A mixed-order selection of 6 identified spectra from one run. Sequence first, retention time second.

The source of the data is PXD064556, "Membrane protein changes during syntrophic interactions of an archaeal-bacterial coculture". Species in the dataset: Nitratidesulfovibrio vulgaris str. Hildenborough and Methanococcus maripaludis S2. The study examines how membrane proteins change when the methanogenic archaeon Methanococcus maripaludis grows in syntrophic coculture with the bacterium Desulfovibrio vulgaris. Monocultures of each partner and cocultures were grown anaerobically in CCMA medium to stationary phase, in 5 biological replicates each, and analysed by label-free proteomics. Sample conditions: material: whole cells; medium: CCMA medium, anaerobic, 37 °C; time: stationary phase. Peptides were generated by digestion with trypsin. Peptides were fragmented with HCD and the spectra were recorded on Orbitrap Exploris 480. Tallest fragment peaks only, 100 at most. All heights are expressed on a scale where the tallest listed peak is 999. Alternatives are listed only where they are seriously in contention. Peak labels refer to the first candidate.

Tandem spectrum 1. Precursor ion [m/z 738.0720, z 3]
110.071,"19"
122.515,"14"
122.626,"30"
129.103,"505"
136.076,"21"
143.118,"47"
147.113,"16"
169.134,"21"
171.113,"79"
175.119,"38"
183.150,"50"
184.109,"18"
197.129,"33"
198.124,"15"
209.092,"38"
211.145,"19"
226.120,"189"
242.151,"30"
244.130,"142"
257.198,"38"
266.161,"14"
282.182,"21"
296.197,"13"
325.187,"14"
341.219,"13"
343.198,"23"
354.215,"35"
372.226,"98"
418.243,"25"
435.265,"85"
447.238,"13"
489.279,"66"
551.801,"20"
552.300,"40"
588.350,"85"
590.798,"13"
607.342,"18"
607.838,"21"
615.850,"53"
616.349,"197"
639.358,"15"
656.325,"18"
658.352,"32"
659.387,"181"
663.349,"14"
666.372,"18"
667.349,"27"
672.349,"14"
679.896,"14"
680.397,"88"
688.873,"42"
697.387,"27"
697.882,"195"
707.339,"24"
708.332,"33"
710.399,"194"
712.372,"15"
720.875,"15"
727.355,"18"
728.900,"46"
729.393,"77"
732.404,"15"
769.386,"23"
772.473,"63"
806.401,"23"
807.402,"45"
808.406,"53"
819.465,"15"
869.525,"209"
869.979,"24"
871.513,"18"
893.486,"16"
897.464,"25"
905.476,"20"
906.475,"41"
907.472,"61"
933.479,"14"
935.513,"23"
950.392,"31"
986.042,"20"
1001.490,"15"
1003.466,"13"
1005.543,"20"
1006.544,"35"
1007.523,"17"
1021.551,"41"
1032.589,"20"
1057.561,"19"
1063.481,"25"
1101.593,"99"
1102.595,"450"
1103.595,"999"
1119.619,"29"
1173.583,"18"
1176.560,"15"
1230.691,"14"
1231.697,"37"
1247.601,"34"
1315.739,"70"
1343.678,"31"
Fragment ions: 175.119 -> y1+ +R, 418.243 -> y4+ +TAA, 489.279 -> y5+ +A, 588.350 -> y6+ +V, 659.387 -> y7+ +A, 772.473 -> y8+ +I, 869.525 -> y9+ +P, 435.265 -> y9++, 1032.589 -> y10+ +Y, 1119.619 -> y11+ +S, 1315.739 -> y13+ +PV, 819.465 -> y16++ +GHK, 869.979 -> y17++ +T, 935.513 -> y18++ +M, 986.042 -> y19++ +T, 1021.551 -> y20++ +A, 171.113 -> b2+ +VA, 242.151 -> b3+ +A, 343.198 -> b4+ +T, 897.464 -> b9+, 1343.678 -> b13+, 672.349 -> b13++, 720.875 -> b14++ +P, 1102.595 -> y11-NH3+, 551.801 -> y11-NH3++, 325.187 -> b4-H2O+, 143.118 -> a2+, 732.404 -> precursor-NH3+++, 282.182 -> int. PIA, 110.071 -> imm(H), 136.076 -> imm(Y)
ID: VAATMTGHKPVSYPIAVATAAR
Confidence: secure
Probable co-eluting peptide: DKKPVVVWNMTR/2 at m/z 736.91, with 244.130 -> b2+, 372.226 -> b3+, 806.401 -> y6+, 905.476 -> y7+, 1101.593 -> y9+
Eluted at 21.1 min

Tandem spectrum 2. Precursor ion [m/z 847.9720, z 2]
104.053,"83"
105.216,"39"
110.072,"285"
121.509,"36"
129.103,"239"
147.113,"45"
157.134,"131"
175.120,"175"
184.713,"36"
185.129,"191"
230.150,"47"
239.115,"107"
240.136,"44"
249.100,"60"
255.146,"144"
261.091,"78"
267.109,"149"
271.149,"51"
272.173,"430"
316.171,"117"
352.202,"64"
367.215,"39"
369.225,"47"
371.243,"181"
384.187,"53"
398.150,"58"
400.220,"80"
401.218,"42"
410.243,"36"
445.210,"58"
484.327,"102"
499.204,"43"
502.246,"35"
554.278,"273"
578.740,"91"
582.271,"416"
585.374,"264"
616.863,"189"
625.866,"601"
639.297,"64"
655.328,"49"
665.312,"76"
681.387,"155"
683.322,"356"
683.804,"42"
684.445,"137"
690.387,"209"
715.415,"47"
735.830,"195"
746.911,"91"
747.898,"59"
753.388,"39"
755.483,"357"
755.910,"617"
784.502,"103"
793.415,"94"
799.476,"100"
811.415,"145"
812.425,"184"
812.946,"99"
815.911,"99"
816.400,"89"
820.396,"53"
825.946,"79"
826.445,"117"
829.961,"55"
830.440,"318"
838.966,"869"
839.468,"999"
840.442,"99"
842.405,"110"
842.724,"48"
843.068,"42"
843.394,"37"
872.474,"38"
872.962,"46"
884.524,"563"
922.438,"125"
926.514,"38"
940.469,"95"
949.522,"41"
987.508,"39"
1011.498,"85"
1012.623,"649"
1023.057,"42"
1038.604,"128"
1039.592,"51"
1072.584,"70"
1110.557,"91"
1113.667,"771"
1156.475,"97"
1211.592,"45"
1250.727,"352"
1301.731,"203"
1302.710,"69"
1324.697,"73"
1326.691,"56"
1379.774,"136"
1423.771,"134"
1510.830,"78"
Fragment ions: 175.120 -> y1+ +R, 272.173 -> y2+ +P, 371.243 -> y3+ +V, 484.327 -> y4+ +L, 585.374 -> y5+ +T, 684.445 -> y6+ +V, 755.483 -> y7+ +A, 884.524 -> y8+ +E, 1012.623 -> y9+ +K, 1113.667 -> y10+ +T, 1250.727 -> y11+ +H, 625.866 -> y11++, 1379.774 -> y12+ +E, 690.387 -> y12++, 1510.830 -> y13+ +M, 755.910 -> y13++, 185.129 -> b2+ +AI, 316.171 -> b3+ +M, 445.210 -> b4+ +E, 582.271 -> b5+ +H, 683.322 -> b6+ +T, 811.415 -> b7+ +K, 940.469 -> b8+ +E, 1011.498 -> b9+ +A, 1110.557 -> b10+ +V, 1324.697 -> b12+ +TL, 1423.771 -> b13+ +V, 255.146 -> y2-NH3+, 616.863 -> y11-H2O++, 681.387 -> y12-H2O++, 746.911 -> y13-H2O++, 665.312 -> b6-H2O+, 793.415 -> b7-H2O+, 922.438 -> b8-H2O+, 157.134 -> a2+, 554.278 -> a5+, 655.328 -> a6+, 838.966 -> precursor-H2O++, 839.468 -> precursor-NH3++, 230.150 -> int. TK, 239.115 -> int. HT, 249.100 -> int. EH-H2O, 261.091 -> int. ME, 267.109 -> int. EH, 398.150 -> int. MEH, 104.053 -> imm(M), 110.072 -> imm(H)
ID: AIMEHTKEAVTLVPR
Confidence: secure
Eluted at 18.9 min

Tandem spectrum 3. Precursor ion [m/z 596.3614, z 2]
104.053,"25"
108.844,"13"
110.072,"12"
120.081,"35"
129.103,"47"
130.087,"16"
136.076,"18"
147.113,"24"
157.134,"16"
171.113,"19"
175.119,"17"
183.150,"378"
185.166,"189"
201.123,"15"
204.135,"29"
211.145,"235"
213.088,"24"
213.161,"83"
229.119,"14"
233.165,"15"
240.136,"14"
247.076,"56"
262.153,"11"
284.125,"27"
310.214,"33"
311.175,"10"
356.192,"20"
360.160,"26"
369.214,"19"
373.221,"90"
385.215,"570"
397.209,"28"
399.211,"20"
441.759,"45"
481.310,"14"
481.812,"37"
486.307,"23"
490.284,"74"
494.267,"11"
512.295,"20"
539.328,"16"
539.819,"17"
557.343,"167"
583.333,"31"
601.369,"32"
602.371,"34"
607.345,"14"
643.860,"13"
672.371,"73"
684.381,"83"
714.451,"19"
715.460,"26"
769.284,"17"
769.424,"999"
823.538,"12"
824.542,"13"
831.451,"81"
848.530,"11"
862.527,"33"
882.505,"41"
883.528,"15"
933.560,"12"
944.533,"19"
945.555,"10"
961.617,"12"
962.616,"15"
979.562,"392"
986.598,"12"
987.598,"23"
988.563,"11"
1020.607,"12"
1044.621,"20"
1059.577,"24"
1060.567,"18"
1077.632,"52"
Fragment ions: 175.119 -> y1+ +R, 373.221 -> y3+ +PT, 486.307 -> y4+ +I, 557.343 -> y5+ +A, 672.371 -> y6+ +D, 769.424 -> y7+ +P, 385.215 -> y7++, 882.505 -> y8+ +L, 441.759 -> y8++, 979.562 -> y9+ +P, 490.284 -> y9++, 539.819 -> y10++ +V, 213.161 -> b2+ +LV, 310.214 -> b3+ +P, 356.192 -> y3-NH3+, 539.328 -> y5-H2O+, 185.166 -> a2+, 183.150 -> int. PL-CO, 211.145 -> int. PL, 213.088 -> int. PD, 284.125 -> int. PDA, 397.209 -> int. LPDA, 607.345 -> int. PLPDAI
ID: LVPLPDAIPTR
Confidence: secure
Probable co-eluting peptide: MDIFTAIHSR/2 at m/z 595.81, with 247.076 -> b2+, 262.153 -> y2+, 360.160 -> b3+, 399.211 -> y3+, 512.295 -> y4+, 583.333 -> y5+, 684.381 -> y6+, 831.451 -> y7+, 944.533 -> y8+
Eluted at 29.2 min

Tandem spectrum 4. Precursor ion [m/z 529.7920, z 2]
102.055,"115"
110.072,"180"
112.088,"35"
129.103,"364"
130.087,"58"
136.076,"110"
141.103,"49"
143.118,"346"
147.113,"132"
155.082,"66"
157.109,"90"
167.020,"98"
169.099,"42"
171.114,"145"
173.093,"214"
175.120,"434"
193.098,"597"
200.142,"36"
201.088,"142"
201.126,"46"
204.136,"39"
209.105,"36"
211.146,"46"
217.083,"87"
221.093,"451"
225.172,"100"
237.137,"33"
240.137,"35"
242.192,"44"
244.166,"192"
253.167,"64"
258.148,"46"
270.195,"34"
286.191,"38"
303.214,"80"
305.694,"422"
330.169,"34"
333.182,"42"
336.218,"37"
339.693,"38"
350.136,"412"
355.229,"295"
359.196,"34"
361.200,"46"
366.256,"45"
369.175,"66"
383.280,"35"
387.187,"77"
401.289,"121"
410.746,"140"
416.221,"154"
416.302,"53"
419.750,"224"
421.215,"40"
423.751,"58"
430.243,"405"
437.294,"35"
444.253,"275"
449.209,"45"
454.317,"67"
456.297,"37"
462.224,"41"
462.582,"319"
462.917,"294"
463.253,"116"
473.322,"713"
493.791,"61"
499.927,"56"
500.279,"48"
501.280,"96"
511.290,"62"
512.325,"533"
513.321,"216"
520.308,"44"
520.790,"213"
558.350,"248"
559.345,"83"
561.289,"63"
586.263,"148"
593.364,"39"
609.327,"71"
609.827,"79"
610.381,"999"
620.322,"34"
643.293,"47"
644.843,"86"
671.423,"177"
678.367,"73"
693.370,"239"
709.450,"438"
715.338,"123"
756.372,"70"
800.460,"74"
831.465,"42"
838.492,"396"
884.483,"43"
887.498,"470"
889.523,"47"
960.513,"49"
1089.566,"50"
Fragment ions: 175.120 -> y1+ +R, 303.214 -> y2+ +K, 416.302 -> y3+ +I, 473.322 -> y4+ +G, 610.381 -> y5+ +H, 305.694 -> y5++, 709.450 -> y6+ +V, 355.229 -> y6++, 838.492 -> y7+ +E, 419.750 -> y7++, 501.280 -> y8++ +Y, 221.093 -> b2+ +GY, 350.136 -> b3+ +E, 449.209 -> b4+ +V, 586.263 -> b5+ +H, 643.293 -> b6+ +G, 756.372 -> b7+ +I, 157.109 -> y1-H2O+, 286.191 -> y2-NH3+, 456.297 -> y4-NH3+, 410.746 -> y7-H2O++, 193.098 -> a2+, 520.790 -> precursor-H2O++, 237.137 -> int. VH, 102.055 -> imm(E), 110.072 -> imm(H), 112.088 -> imm(R-NH3), 136.076 -> imm(Y)
ID: GYEVHGIKR
Confidence: secure
Probable co-eluting peptide: AVSELKGPTR/2 at m/z 529.31, with 171.114 -> b2+, 258.148 -> b3+, 387.187 -> b4+, 430.243 -> y4+, 671.423 -> y6+, 887.498 -> y8+
Eluted at 9.5 min

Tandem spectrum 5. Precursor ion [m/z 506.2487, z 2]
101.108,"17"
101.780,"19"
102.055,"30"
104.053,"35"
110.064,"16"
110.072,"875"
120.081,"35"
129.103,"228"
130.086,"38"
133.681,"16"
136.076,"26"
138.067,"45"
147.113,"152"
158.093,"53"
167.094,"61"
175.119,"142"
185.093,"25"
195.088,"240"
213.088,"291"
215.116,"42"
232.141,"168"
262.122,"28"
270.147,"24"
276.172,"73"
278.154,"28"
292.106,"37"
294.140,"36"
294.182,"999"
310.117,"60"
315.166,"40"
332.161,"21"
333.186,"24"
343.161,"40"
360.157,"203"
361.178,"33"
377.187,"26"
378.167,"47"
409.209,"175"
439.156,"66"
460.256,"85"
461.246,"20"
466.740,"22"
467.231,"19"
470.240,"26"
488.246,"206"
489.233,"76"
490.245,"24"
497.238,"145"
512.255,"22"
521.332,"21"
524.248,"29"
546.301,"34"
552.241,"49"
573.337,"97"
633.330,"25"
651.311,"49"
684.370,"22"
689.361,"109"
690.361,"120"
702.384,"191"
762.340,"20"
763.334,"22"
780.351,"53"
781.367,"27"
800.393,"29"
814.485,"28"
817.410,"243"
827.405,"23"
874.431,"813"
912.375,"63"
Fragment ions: 175.119 -> y1+ +R, 232.141 -> y2+ +G, 361.178 -> y3+ +E, 460.256 -> y4+ +V, 573.337 -> y5+ +L, 702.384 -> y6+ +E, 817.410 -> y7+ +D, 409.209 -> y7++, 874.431 -> y8+ +G, 195.088 -> b2+ +HG, 310.117 -> b3+ +D, 439.156 -> b4+ +E, 552.241 -> b5+ +L, 651.311 -> b6+ +V, 780.351 -> b7+ +E, 158.093 -> y1-NH3+, 215.116 -> y2-NH3+, 684.370 -> y6-H2O+, 800.393 -> y7-NH3+, 292.106 -> b3-H2O+, 762.340 -> b7-H2O+, 167.094 -> a2+, 524.248 -> a5+, 497.238 -> precursor-H2O++, 102.055 -> imm(E), 110.072 -> imm(H)
ID: HGDELVEGR
Confidence: secure
Eluted at 9.5 min

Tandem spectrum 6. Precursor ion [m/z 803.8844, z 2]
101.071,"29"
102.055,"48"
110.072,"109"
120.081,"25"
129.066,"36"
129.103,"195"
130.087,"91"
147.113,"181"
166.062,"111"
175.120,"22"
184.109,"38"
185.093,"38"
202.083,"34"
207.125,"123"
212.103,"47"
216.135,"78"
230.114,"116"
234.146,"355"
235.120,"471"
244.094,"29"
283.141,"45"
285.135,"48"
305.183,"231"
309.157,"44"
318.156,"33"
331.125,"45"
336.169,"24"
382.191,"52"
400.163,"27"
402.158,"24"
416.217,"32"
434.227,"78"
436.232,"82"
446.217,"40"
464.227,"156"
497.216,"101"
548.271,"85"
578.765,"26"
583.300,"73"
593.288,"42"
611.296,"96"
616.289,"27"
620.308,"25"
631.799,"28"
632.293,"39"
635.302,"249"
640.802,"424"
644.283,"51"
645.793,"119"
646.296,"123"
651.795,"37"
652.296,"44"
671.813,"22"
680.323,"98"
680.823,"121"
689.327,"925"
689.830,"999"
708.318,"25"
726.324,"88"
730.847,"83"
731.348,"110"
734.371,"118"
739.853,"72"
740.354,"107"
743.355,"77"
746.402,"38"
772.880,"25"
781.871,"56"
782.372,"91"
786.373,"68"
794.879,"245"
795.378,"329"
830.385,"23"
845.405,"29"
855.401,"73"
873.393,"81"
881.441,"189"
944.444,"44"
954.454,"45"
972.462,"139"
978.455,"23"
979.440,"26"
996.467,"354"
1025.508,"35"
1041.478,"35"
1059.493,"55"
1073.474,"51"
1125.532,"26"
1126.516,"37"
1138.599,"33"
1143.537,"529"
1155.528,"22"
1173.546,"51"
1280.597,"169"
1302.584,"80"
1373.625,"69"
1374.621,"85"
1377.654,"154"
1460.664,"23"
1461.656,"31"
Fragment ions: 147.113 -> y1+ +K, 234.146 -> y2+ +S, 305.183 -> y3+ +A, 434.227 -> y4+ +E, 548.271 -> y5+ +N, 635.302 -> y6+ +S, 734.371 -> y7+ +V, 881.441 -> y8+ +F, 996.467 -> y9+ +D, 1143.537 -> y10+ +F, 1280.597 -> y11+ +H, 640.802 -> y11++, 1377.654 -> y12+ +P, 689.327 -> y12++, 739.853 -> y13++ +T, 129.066 -> b2+ +GA, 230.114 -> b3+ +T, 464.227 -> b5+ +PH, 611.296 -> b6+ +F, 726.324 -> b7+ +D, 873.393 -> b8+ +F, 972.462 -> b9+ +V, 1059.493 -> b10+ +S, 1173.546 -> b11+ +N, 1302.584 -> b12+ +E, 651.795 -> b12++, 1373.625 -> b13+ +A, 1460.664 -> b14+ +S, 129.103 -> y1-H2O+, 130.087 -> y1-NH3+, 216.135 -> y2-H2O+, 416.217 -> y4-H2O+, 978.455 -> y9-H2O+, 979.440 -> y9-NH3+, 1125.532 -> y10-H2O+, 1126.516 -> y10-NH3+, 631.799 -> y11-H2O++, 632.293 -> y11-NH3++, 680.323 -> y12-H2O++, 730.847 -> y13-H2O++, 212.103 -> b3-H2O+, 309.157 -> b4-H2O+, 446.217 -> b5-H2O+, 593.288 -> b6-H2O+, 708.318 -> b7-H2O+, 954.454 -> b9-H2O+, 1041.478 -> b10-H2O+, 1155.528 -> b11-H2O+, 578.765 -> b11-NH3++, 101.071 -> a2+, 436.232 -> a5+, 583.300 -> a6+, 794.879 -> precursor-H2O++, 202.083 -> int. SN, 207.125 -> int. PH-CO, 235.120 -> int. PH, 244.094 -> int. NE, 285.135 -> int. HF, 318.156 -> int. TPH-H2O, 331.125 -> int. SNE, 336.169 -> int. TPH, 382.191 -> int. PHF, 400.163 -> int. HFD, 497.216 -> int. PHFD, 644.283 -> int. PHFDF, 743.355 -> int. PHFDFV, 102.055 -> imm(E), 110.072 -> imm(H), 120.081 -> imm(F), 652.296 -> b12++ M+1, 680.823 -> y12-H2O++ M+1, 689.830 -> y12++ M+1, 731.348 -> y13-H2O++ M+1, 740.354 -> y13++ M+1, 795.378 -> precursor-H2O++ M+1, 1374.621 -> b13+ M+1, 1461.656 -> b14+ M+1
ID: GATPHFDFVSNEASK
Confidence: secure
Eluted at 23.2 min